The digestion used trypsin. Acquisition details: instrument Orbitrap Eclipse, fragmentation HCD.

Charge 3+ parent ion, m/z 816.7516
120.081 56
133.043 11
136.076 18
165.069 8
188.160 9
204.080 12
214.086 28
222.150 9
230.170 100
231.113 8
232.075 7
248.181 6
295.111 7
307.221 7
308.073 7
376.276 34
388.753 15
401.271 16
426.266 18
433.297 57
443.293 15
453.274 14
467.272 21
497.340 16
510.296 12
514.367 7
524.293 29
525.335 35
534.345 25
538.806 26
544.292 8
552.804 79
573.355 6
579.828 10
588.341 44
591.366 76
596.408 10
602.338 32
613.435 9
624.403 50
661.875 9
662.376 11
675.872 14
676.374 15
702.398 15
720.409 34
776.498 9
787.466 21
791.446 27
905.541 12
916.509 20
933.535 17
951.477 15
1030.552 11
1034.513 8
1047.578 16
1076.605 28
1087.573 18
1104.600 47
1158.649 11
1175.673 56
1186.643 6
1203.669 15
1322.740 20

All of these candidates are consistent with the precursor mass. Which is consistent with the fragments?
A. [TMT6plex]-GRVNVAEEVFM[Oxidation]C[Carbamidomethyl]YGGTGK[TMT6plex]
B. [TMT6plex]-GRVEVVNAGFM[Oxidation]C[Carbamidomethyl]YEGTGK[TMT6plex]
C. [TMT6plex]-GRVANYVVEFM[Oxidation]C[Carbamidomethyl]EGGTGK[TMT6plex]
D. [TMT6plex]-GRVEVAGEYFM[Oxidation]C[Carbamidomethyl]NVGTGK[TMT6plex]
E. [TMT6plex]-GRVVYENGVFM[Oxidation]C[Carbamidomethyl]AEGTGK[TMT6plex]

E, namely [TMT6plex]-GRVVYENGVFM[Oxidation]C[Carbamidomethyl]AEGTGK[TMT6plex].

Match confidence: 99%
Peak identities: 120.081: F immonium; 133.043: C(cam) immonium; 136.076: Y immonium; 204.080: int. C[Carbamidomethyl]A-CO; 222.150: b2(2+); 230.170: cleaved tag; 232.075: int. C[Carbamidomethyl]A; 295.111: int. FM[Oxidation]; 308.073: int. M[Oxidation]C[Carbamidomethyl]; 376.276: y1; 426.266: b2-NH3; 433.297: y2; 443.293: b2; 467.272: b6(2+); 514.367: a3; 524.293: b7(2+); 525.335: b3-NH3; 534.345: y3; 544.292: b8-NH3(2+); 552.804: b8(2+); 573.355: y4-H2O; 591.366: y4; 602.338: b9(2+); 624.403: b4-NH3; 675.872: b10(2+); 676.374: b10(2+) isotope; 702.398: y5-H2O; 720.409: y5; 787.466: b5-NH3; 791.446: y6; 905.541: a6; 916.509: b6-NH3; 933.535: b6; 951.477: y7; 1030.552: b7-NH3; 1034.513: y8-CH4SO; 1047.578: b7; 1076.605: a8; 1087.573: b8-NH3; 1104.600: b8; 1175.673: a9; 1186.643: b9-NH3; 1203.669: b9